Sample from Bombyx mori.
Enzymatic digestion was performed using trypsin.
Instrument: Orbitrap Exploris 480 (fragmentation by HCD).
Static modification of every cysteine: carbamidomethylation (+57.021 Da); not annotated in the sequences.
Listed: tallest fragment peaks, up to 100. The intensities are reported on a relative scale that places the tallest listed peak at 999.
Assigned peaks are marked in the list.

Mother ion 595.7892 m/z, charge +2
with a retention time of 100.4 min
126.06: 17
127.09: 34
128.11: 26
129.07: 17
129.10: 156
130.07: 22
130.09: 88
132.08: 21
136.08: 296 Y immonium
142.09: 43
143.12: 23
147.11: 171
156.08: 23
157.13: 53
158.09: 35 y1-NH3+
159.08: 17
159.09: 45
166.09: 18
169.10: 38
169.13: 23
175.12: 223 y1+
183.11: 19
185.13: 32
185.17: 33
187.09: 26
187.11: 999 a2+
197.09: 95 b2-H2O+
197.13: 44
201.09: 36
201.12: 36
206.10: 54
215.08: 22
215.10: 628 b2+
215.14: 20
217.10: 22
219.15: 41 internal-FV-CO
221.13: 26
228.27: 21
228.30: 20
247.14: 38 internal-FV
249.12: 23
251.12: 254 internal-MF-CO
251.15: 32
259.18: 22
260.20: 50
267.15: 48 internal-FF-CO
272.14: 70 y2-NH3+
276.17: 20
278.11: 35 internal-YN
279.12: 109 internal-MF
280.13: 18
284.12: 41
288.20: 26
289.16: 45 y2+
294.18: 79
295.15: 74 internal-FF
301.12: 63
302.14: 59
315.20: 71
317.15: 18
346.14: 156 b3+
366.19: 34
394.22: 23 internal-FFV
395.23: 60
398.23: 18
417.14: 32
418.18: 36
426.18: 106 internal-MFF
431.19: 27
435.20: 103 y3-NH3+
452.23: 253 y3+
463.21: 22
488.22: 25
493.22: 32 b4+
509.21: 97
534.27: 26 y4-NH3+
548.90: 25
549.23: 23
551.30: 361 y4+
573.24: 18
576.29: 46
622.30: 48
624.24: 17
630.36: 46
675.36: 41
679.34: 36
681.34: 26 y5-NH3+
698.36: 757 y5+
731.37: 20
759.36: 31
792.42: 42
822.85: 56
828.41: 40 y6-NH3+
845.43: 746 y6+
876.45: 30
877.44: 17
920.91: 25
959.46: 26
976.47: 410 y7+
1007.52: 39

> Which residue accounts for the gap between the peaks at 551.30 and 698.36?
The difference is 147.06, which corresponds to phenylalanine (F), residue mass 147.07.

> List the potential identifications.
DVMFFVYNR
Probability: 99%
Runners-up: -